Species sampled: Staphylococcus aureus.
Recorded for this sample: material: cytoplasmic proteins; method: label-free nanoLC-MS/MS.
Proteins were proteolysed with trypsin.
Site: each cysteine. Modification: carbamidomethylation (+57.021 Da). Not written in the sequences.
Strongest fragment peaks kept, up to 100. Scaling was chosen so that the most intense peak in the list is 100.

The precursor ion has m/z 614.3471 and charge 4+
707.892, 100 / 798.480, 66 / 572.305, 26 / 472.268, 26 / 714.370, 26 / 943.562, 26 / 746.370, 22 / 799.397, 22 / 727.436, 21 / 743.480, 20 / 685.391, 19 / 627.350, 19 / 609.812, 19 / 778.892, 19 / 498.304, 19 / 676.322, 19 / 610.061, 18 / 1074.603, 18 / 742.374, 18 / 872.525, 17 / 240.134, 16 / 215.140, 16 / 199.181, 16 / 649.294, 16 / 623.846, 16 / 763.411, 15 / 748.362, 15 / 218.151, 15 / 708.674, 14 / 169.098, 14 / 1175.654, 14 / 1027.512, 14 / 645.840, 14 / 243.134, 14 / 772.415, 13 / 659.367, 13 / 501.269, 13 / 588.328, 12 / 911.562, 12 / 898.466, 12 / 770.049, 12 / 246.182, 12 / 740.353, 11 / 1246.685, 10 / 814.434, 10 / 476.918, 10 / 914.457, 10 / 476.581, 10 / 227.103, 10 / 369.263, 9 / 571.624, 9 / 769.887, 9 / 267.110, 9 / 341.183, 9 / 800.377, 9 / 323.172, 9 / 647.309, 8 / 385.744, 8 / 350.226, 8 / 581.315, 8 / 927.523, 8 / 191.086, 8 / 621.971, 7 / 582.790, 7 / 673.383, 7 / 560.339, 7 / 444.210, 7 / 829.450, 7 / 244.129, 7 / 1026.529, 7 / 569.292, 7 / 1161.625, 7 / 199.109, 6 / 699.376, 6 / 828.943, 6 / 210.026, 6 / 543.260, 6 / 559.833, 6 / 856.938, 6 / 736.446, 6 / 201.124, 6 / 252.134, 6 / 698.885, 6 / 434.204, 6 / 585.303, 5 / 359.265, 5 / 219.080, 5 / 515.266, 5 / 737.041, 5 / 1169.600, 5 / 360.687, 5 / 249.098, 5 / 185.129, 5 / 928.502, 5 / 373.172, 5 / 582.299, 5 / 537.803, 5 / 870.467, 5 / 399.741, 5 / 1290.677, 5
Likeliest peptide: ILKDSGLAIEPAATMAEGAQKIVK [almost certain, 99%]
Formula: C108H188N28O34S
Calculated mass: 2453.3563 Da
Precursor error: +1.2 ppm
Matched intensity: 40%
Cleavages seen: 13 of 23
Protein match: Succinate--CoA ligase [ADP-forming] subunit beta (sucC, P66871)
Taxon: Staphylococcus aureus
Measured neutral mass: 2453.359 Da
Order not shown by the fragments: I1-L7, G18-K21, V23-K24
Ions assigned:
246.182,y2 +VK
359.265,y3 +I
743.480,y7
872.525,y8 +E
943.562,y9 +A
1074.603,y10 +M
537.803,y10^2+
1175.654,y11 +T
588.328,y11^2+
1246.685,y12 +A
623.846,y12^2+
659.367,y13^2+ +A
707.892,y14^2+ +P
472.268,y14^3+
772.415,y15^2+ +E
727.436,b7
798.480,b8 +A
399.741,b8^2+
911.562,b9 +I
699.376,b21^3+
698.885,y14-H2O^2+
763.411,y15-H2O^2+
199.181,a2
240.134,int PAA
244.129,int AAT
341.183,int PAAT
373.172,int DSGL
543.260,int PAATMA
Another precursor seems to contribute: RLVEENGVEHEGELDRYPLAK (4+), giving y2 218.151, b3 369.263, b4 498.304, b5 627.350, b9 1026.529, y10 1161.625, y11 1290.677